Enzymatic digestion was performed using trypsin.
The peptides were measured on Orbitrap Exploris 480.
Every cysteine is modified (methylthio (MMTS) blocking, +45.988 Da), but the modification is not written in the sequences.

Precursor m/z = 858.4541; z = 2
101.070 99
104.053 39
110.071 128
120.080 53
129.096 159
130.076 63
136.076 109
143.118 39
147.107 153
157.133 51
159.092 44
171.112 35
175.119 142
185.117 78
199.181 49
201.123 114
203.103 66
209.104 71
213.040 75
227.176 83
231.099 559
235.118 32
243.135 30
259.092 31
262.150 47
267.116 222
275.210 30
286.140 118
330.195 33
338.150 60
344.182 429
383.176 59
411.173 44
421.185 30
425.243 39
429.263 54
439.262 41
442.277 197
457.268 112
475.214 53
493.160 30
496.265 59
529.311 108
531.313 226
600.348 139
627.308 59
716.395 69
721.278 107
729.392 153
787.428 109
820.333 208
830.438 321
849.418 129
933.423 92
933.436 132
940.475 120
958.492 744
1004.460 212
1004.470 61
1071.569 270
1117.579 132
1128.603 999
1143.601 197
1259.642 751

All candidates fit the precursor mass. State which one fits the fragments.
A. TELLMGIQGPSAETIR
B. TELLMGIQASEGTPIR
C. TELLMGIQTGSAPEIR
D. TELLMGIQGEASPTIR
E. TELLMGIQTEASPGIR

Answer: E
Per candidate, the matched b and y ions number 9 for A, 9 for B, 10 for C, 9 for D and 13 for E.

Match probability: 99%
Fragment assignments:
101.070	immonium Q
104.053	immonium M
143.118	int. GI-CO
171.112	int. GI
175.119	y1
199.181	int. LL-CO
203.103	a2
227.176	int. LL
231.099	b2
243.135	int. EL
344.182	b3
439.262	b4-H2O
442.277	y4
457.268	b4
529.311	y5
600.348	y6
729.392	y7
830.438	y8
940.475	y9-H2O
958.492	y9
1071.569	y10
1128.603	y11
1259.642	y12